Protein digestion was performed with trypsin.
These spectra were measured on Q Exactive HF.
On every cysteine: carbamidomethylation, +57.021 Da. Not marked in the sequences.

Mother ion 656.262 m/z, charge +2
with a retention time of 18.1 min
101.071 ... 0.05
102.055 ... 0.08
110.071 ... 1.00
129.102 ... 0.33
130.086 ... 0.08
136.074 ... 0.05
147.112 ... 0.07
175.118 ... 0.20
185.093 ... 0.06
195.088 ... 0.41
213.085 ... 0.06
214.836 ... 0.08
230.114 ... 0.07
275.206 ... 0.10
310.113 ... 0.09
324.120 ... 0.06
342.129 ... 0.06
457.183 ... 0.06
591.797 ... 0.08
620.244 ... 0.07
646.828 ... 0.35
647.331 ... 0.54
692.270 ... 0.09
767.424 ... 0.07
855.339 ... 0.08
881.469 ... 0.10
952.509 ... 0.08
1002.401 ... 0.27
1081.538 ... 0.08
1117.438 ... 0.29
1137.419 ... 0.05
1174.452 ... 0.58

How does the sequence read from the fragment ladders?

With m/z 656.262 and charge 2+, the precursor has a neutral mass of 1310.509 Da.

Stepping through the y ions from the C-terminus, beginning from water plus a proton (19.018):
y1 175.118: +156.100 = R
y 692.270: +517.152 = unidentified residues
y 855.339: +163.069 = Y
y 1002.401: +147.062 = F
y 1117.438: +115.037 = D
y 1174.452: +57.014 = G
Last y -> MH+ (whole peptide): 137.06 = H

b series from the N-terminal end, starting value H+ (1.007):
b2 195.088: +194.081 = a gap that may be G + H (this step gives no order)
b3 310.113: +115.025 = D
b4 457.183: +147.070 = F
b5 620.244: +163.061 = Y
b 1137.419: +517.175 = unidentified residues
The gap from the last b ion to the whole peptide (MH+, less water) is 156.09, which corresponds to R

That gives HGDFY[gap 517.175]R; these steps do not settle the rest.

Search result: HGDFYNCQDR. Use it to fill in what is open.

The gap of 517.175 is NC(cam)QD, calculated 517.159.
Total: 1310.510 Da calculated, 1310.509 Da from the precursor.

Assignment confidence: 99%
Fragment assignments:
101.071  immonium Q
110.071  immonium H
136.074  immonium Y
175.118  y1
195.088  b2
310.113  b3
457.183  b4
620.244  b5
692.270  y5
855.339  y6
1002.401  y7
1117.438  y8
1137.419  b9
1174.452  y9